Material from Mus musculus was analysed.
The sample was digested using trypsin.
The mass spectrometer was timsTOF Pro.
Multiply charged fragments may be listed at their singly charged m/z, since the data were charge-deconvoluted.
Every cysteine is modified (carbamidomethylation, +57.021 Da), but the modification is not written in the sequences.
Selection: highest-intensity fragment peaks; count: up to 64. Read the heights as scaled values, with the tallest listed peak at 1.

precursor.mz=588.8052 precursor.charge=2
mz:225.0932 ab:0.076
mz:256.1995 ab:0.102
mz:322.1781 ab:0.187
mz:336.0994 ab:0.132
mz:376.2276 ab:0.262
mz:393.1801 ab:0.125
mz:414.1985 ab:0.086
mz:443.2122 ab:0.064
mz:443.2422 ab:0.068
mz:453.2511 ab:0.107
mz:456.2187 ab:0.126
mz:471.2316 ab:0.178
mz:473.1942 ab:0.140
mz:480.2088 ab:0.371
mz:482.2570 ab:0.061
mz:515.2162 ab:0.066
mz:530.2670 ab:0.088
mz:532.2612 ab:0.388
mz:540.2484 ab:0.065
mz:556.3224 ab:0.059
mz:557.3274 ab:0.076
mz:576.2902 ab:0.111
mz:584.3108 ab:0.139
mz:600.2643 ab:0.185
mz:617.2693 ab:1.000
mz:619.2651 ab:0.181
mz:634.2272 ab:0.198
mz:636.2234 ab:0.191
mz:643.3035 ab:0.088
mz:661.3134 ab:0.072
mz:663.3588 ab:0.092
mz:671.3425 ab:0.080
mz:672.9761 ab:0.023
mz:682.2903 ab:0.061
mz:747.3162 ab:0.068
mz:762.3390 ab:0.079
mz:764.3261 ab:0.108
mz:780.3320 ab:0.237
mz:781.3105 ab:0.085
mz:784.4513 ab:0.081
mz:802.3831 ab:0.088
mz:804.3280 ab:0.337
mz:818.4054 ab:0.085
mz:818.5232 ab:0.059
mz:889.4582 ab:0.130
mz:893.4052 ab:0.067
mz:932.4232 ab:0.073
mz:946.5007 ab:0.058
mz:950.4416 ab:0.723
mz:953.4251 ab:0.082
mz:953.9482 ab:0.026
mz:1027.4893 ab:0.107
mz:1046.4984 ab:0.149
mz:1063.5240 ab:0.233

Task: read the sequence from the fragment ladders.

Precursor record: m/z 588.8052 | charge 2+ | neutral mass 1175.596 Da.

y ladder, read from the C-terminal end, beginning with water plus a proton (19.018):
y? 393.1801: +374.1623 = a gap of unknown composition
y? 480.2088: +87.0287 = S
y? 617.2693: +137.0605 = H
y? 780.3320: +163.0627 = Y
y? 893.4052: +113.0732 = L/I
y? 950.4416: +57.0364 = G
y? 1063.5240: +113.0824 = L/I
Final y -> MH+: 113.08 = L/I

Result: LLGLYHS<gap 374.1623>, incomplete where a mass is shown. I and L are not distinguished.

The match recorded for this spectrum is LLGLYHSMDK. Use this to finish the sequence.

MDK accounts for the 374.1623 gap (calc. 374.162).
Peptide mass: 1175.601 Da (calculated).

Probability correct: 99%
Peaks accounted for: 256.1995 a3 | 393.1801 y3 | 471.2316 internal-GLYH | 480.2088 y4 | 532.2612 y9(2+) | 617.2693 y5 | 762.3390 y6-18 | 780.3320 y6 | 893.4052 y7 | 932.4232 y8-18 | 950.4416 y8 | 1046.4984 y9-17 | 1063.5240 y9